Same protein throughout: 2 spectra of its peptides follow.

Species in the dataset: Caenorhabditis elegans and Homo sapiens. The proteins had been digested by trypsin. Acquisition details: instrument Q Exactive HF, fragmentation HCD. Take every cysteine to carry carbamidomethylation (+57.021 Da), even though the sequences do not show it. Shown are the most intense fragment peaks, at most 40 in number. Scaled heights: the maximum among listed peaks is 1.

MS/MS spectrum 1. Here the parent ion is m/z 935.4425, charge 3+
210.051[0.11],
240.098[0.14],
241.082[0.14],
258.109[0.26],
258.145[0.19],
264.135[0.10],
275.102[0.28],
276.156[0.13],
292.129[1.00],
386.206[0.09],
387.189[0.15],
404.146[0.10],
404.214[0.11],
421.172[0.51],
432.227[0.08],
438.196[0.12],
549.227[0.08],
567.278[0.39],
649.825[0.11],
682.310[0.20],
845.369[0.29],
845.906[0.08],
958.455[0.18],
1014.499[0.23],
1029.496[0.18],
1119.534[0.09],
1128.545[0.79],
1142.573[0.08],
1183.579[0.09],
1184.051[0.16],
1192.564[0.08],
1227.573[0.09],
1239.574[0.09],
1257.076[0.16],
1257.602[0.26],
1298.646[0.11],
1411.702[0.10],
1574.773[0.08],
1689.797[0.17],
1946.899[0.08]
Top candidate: YQEQPMGQLGRDCVLALYDYQEK [very strong]
Peak assignments:
mz,ion
240.098,int QE-H2O
258.109,int QE
258.145,y2-H2O
264.135,a2
275.102,b2-NH3
276.156,y2
292.129,b2
386.206,y3-H2O
387.189,y3-NH3
404.146,b3-NH3
404.214,y3
421.172,b3
549.227,b4
567.278,y4
682.310,y5
845.369,y6
958.455,y7
1014.499,y17++
1029.496,y8
1119.534,b19++
1128.545,y19++
1142.573,y9
1183.579,y20-H2O++
1184.051,y20-NH3++
1192.564,y20++

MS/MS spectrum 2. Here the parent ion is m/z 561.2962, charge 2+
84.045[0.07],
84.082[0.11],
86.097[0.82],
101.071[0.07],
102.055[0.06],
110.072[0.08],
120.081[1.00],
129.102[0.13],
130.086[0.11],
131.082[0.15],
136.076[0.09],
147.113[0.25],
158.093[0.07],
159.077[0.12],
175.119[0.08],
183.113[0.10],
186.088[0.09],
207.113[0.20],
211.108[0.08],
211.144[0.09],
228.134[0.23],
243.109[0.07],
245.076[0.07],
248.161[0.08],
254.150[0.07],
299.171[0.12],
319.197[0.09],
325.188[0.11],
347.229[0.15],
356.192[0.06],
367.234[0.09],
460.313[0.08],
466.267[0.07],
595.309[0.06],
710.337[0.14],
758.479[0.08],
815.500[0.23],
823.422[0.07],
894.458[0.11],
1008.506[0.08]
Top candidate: INALDEFATK [very strong]
Peak assignments:
mz,ion
84.045,Imm-E-H2O
84.082,Imm-K-NH3
86.097,Imm-L/I
102.055,Imm-E
120.081,Imm-F
129.102,y1-H2O
130.086,y1-NH3
147.113,y1
158.093,int NA-CO
186.088,int NA
211.108,b2-NH3
228.134,b2
245.076,int DE
248.161,y2
299.171,b3
319.197,y3
466.267,y4
595.309,y5
710.337,y6
823.422,y7
894.458,y8
1008.506,y9

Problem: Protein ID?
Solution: Spectrin alpha chain (spc-1, Q21408, Caenorhabditis elegans).